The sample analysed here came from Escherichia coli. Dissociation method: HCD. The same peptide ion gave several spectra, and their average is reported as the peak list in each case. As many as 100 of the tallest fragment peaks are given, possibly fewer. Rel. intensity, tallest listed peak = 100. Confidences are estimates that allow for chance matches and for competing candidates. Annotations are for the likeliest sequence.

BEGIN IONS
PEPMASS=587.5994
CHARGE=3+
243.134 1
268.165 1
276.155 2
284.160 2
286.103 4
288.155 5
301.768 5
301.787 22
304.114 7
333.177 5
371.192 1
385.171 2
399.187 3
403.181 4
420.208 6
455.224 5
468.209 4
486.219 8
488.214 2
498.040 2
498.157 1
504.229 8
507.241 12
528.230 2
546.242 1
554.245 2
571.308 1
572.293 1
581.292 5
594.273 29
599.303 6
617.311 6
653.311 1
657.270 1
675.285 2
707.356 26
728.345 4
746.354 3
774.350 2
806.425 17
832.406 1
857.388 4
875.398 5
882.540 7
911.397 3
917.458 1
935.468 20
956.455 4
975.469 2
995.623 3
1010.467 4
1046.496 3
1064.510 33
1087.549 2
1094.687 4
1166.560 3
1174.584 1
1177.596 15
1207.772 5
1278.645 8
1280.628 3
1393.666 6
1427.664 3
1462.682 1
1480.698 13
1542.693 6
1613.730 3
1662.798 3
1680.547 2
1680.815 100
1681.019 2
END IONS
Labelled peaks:
276.155  y2 +EK
333.177  y3 +G
420.208  y4 +S
507.241  y5 +S
594.273  y6 +S
707.356  y7 +L
806.425  y8 +V
935.468  y9 +E
1064.510  y10 +E
1177.596  y11 +L
1278.645  y12 +T
1393.666  y13 +D
1480.698  y14 +S
403.181  y4-NH3
917.458  y9-H2O
1046.496  y10-H2O
1462.682  y14-H2O
385.171  b4-H3PO4
486.219  b5-H3PO4
599.303  b6-H3PO4
728.345  b7-H3PO4
857.388  b8-H3PO4
956.455  b9-H3PO4
243.134  LE internal
286.103  SDT-H2O internal
288.155  LSS internal
304.114  SDT internal
Sequence: S(ph)LSDTLEEVLSSSGEK
P(correct): 55%
Could also be: SLSDT(ph)LEEVLSSSGEK, 25%; SLS(ph)DTLEEVLSSSGEK, 15%
The peaks do not settle the modification site.
From protein: Uncharacterized protein YqjD (yqjD, P64581) | Location: 16-31